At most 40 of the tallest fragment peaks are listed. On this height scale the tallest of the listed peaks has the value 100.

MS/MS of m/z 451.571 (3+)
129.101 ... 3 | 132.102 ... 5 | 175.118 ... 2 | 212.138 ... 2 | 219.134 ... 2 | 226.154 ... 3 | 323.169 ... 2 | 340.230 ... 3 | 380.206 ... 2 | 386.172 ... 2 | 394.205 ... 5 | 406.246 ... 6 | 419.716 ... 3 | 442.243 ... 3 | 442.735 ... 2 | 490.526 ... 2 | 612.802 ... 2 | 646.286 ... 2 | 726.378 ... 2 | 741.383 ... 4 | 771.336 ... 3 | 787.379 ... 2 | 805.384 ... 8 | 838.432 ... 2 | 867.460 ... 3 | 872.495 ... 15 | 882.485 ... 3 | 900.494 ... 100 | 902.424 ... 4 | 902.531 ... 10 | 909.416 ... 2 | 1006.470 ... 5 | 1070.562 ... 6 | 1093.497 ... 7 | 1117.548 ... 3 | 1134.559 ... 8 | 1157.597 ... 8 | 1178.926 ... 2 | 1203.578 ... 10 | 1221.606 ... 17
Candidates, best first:
1. KPPQPPARM(ox)DSL - confident, 99%
Chemical formula: C58H97N17O18S
Calculated mass: 1351.6918 Da
Explained intensity: 37%
Bonds covered: 7 of 11
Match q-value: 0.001
Protein match: Eukaryotic translation initiation factor 3 subunit H (EIF3H, O15372)
Position in protein: 306-317
Species: Homo sapiens
Precursor neutral mass: 1351.691 Da
Ion assignments: y1 (132.102), y2 (219.134), y7 (805.384), y8 (902.424), y11++ (612.802), b2 (226.154), b8 (872.495), b10 (1134.559), b11 (1221.606), y7-CH4SO (741.383), y7-H2O (787.379), y8-CH4SO (838.432), b10-NH3 (1117.548), b11-CH4SO (1157.597), b11-H2O (1203.578), internal PPQ (323.169), internal QPPA (394.205)

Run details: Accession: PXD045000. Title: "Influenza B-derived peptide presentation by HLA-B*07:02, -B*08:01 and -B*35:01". Origin (species): Homo sapiens. Sample details: strain: C1R.B*07:02; material: B-lymphoblastoid cells; genotype: transfected with HLA-B*07:02; treatment: uninfected; extract: HLA class I peptides immunopurified with W6/32 antibody; fraction: pool 3. Data were acquired on peptides that had not been treated with a protease. The mass spectrometer was Q Exactive.